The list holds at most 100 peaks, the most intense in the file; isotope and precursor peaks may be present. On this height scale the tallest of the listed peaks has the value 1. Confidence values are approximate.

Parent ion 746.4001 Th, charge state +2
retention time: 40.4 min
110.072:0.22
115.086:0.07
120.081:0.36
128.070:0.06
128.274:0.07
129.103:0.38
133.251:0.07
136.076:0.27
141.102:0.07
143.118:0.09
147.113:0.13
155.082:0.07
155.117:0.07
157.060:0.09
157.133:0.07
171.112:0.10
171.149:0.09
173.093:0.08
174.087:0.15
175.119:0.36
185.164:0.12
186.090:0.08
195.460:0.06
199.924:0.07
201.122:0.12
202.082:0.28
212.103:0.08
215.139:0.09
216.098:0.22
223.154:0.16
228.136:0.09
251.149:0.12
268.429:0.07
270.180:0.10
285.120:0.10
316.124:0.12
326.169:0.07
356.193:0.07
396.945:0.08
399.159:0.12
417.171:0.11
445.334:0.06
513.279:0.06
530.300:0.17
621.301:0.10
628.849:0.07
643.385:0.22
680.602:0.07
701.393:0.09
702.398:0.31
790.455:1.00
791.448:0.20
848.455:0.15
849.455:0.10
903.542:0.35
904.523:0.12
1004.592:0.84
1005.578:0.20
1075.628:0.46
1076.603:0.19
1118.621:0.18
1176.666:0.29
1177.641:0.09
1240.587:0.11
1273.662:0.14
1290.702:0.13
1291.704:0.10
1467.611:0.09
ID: NSNTATIFINQLR (99%)
Modified residues: none; Chemical formula: C64H106N20O21; Theoretical neutral mass: 1490.7841 Da; Error: +1.0 ppm; Matched intensity: 53%; Measured neutral mass: 1490.786 Da
Fragment matches: 120.081 = Imm-F | 155.082 = int TA-H2O | 173.093 = int TA | 174.087 = a(2) | 175.119 = y(1) | 202.082 = b(2) | 215.139 = int TI | 216.098 = int NT | 228.136 = int IN | 316.124 = b(3) | 356.193 = int INQ | 399.159 = b(4)-H2O | 417.171 = b(4) | 513.279 = y(4)-NH3 | 530.300 = y(4) | 643.385 = y(5) | 790.455 = y(6) | 903.542 = y(7) | 1004.592 = y(8) | 1075.628 = y(9) | 1176.666 = y(10) | 1273.662 = y(11)-NH3 | 1290.702 = y(11) | 1291.704 = y(11) M+1

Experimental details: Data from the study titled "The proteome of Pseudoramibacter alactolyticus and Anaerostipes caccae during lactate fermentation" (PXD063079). The study's record names Anaerostipes caccae and Pseudoramibacter alactolyticus. Sample details: material: cells; time: mid-exponential phase. The protein sample was treated with trypsin for digestion. Acquisition details: instrument Q Exactive, fragmentation HCD.